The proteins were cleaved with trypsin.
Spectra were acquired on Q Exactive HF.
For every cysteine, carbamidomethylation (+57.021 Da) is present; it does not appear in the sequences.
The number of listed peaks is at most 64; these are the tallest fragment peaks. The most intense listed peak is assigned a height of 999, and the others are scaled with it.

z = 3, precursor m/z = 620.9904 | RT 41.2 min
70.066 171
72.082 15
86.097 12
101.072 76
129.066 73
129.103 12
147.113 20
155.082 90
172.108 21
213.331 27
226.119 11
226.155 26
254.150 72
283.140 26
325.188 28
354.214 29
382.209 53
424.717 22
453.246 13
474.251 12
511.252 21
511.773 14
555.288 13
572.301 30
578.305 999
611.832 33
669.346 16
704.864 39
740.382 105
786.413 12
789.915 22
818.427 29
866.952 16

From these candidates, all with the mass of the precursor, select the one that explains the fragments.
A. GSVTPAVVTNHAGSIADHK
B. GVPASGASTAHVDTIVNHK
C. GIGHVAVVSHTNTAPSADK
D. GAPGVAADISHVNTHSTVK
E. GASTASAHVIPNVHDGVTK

Candidate D, GAPGVAADISHVNTHSTVK.

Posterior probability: 99%
Annotated peaks:
y17^3 578.305
immonium P 70.066
y14^2 740.382
a2 101.072
b2 129.066
int PGV 254.150
b5 382.209
y13^2 704.864
y11^2 611.832
a5 354.214
y16^2 818.427
int APGV 325.188
b4 283.140
y15^2 789.915
int PGVAAD 511.252
y1 147.113
y12^2 669.346
y17^2 866.952
immonium V 72.082
y9^2 511.773
y10^2 555.288
b6 453.246
immonium L/I 86.097
y1-18 129.103
y7 786.413
b3 226.119